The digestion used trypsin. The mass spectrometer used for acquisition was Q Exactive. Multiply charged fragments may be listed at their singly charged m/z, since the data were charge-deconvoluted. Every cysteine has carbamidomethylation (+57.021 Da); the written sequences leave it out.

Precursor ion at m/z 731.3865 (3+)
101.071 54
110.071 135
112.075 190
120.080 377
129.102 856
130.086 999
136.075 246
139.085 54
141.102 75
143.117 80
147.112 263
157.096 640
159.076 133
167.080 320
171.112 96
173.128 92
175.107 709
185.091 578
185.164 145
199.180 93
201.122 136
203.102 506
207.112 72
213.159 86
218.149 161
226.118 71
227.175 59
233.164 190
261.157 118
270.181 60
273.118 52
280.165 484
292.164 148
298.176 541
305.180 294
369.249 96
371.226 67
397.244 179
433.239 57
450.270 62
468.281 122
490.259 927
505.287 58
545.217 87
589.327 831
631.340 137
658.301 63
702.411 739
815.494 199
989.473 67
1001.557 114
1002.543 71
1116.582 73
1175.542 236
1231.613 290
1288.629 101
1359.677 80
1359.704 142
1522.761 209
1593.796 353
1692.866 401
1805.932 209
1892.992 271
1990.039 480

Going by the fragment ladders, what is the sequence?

Precursor record: m/z 731.3865 | charge 3+ | neutral mass 2191.138 Da.

For the y series, read from the C-terminus and start from water plus a proton (19.018):
y1 147.112: +128.094 = K
y2 218.149: +71.037 = A
y3 305.180: +87.031 = S
y4 433.239: +128.059 = Q
y5 490.259: +57.020 = G
y6 589.327: +99.068 = V
y7 702.411: +113.084 = L/I
y8 815.494: +113.083 = L/I
y 1001.557: +186.063 = a gap that fits W, or A + D, or E + G (order open)
y 1116.582: +115.025 = D
y 1231.613: +115.031 = D
y 1359.704: +128.091 = K
y 1522.761: +163.057 = Y
y 1593.796: +71.035 = A
y 1692.866: +99.070 = V
y 1892.992: +200.126 = a gap that fits L/I + S, or T + V (order open)
y 1990.039: +97.047 = P
From the last y ion to the whole peptide (MH+): 202.11 = possibly T + T

Partial sequence: [202.11]P[200.126]VAYKDD[186.063]LLVGQSAK. Each L may be isoleucine.

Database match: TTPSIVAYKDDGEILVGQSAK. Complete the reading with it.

202.11: TT, 202.095 by calculation
200.126: SI, 200.116 by calculation
186.063: GE, 186.064 by calculation
Whole peptide: calculated 2191.137 Da, measured 2191.138.

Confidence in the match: confident
Interpreted peaks: 101.071 is imm. Q, 129.102 is y1-H2O, 130.086 is y1-NH3, 136.075 is imm. Y, 143.117 is internal VA-CO, 147.112 is y1, 157.096 is internal VG, 159.076 is internal SA, 171.112 is internal VA, 175.107 is a2, 185.091 is b2-H2O, 185.164 is internal IV-CO, 199.180 is internal IL-CO, 201.122 is y2-NH3, 203.102 is b2, 213.159 is internal IV, 218.149 is y2, 227.175 is internal IL, 270.181 is internal LVG, 273.118 is internal GQS, 280.165 is internal PSI-H2O, 292.164 is internal YK, 298.176 is internal PSI, 305.180 is y3, 371.226 is internal SIVA, 397.244 is internal PSIV, 433.239 is y4, 468.281 is internal PSIVA, 490.259 is y5, 589.327 is y6, 631.340 is internal PSIVAY, 702.411 is y7, 815.494 is y8, 1001.557 is y10, 1116.582 is y11, 1231.613 is y12, 1359.704 is y13, 1522.761 is y14, 1593.796 is y15, 1692.866 is y16, 1892.992 is y18, 1990.039 is y19